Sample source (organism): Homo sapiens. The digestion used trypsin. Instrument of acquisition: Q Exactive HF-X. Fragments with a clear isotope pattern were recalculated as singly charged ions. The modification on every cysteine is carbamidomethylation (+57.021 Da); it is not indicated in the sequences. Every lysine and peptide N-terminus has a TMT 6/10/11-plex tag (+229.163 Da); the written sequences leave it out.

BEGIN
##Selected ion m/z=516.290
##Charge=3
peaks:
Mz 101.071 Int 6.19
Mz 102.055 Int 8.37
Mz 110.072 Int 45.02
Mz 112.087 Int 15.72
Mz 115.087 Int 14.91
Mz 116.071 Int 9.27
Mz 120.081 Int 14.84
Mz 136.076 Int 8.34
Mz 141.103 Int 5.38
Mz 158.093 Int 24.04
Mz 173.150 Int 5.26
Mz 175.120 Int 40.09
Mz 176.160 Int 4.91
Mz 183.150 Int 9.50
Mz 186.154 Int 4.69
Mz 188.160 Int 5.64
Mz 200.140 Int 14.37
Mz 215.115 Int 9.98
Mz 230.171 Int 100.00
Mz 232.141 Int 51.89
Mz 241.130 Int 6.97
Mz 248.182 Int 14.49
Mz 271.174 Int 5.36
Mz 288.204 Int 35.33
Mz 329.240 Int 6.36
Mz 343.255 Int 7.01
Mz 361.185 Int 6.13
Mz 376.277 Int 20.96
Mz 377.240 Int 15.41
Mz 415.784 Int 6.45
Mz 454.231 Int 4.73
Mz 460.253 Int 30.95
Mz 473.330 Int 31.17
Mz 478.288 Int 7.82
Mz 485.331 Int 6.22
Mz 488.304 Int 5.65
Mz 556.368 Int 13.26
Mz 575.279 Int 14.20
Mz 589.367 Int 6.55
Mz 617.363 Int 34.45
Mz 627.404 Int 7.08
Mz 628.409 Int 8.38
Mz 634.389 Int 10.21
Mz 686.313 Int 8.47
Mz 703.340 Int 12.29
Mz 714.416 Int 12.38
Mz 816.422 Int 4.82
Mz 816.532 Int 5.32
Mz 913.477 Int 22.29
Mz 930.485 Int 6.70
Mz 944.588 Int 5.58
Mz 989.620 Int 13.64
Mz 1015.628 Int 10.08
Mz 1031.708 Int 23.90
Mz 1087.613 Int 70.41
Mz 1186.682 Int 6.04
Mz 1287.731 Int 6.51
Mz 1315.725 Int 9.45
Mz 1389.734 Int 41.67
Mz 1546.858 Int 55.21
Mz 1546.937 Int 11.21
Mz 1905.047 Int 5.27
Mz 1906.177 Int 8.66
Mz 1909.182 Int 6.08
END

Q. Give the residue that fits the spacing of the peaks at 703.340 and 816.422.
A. The peaks are 113.082 apart, matching leucine or isoleucine (L/I) with residue mass 113.084.

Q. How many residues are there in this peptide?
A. A total of 11 residues.

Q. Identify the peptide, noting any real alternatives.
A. FTRPLQDVEGR
Probability correct: 99%

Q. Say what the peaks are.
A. 101.071 immonium Q | 102.055 immonium E | 112.087 immonium R-NH3 | 120.081 immonium F | 158.093 y1-NH3 | 175.120 y1 | 215.115 y2-NH3 | 230.171 cleaved tag | 232.141 y2 | 361.185 y3 | 377.240 b1 | 454.231 internal PLQD | 460.253 y4 | 478.288 b2 | 575.279 y5 | 617.363 b3-NH3 | 634.389 b3 | 686.313 y6-NH3 | 703.340 y6 | 714.416 b4-NH3 | 816.422 y7 | 913.477 y8 | 1087.613 b7 | 1186.682 b8 | 1287.731 a9 | 1315.725 b9 | 1546.858 parent